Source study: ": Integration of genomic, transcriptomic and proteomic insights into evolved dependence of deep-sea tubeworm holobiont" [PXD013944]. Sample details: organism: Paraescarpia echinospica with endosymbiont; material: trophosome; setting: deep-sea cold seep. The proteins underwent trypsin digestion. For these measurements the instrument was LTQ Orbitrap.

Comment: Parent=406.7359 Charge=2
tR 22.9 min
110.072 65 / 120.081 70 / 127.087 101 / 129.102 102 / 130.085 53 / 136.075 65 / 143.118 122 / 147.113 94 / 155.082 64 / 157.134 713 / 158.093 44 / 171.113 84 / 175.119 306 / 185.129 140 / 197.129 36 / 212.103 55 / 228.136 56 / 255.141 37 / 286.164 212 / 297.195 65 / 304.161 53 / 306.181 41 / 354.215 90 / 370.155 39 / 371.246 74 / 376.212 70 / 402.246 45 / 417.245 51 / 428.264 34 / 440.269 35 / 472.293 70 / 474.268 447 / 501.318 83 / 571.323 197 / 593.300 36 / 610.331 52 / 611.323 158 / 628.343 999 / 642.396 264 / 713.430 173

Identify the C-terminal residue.
Arginine, R.

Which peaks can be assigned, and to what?
y1 at 175.12 | y2 at 304.16 | y3 at 417.25 | y4 at 474.27 | y5 at 571.32 | y5 2+ at 286.16 | y6 at 628.34 | b2 at 185.13 | y1-NH3 at 158.09 | y6-H2O at 610.33 | a2 at 157.13 | int(GP-CO) at 127.09 | int(IG-CO) at 143.12 | int(GP) at 155.08 | int(IG) at 171.11 | int(GPG) at 212.10

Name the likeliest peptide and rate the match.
{"AIGPGLER": "99%"}

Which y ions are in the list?
y1, y2, y3, y4, y5 and y6.

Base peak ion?
The peak at m/z 628.343 comes from y6, that is, the last 6 residues (GPGLER), charge 1+.

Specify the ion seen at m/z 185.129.
m/z 185.129 is b2: the first 2 residues (AI), charge 1+.

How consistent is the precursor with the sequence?
The calculated m/z is 406.7349, so the error is +2.5 ppm.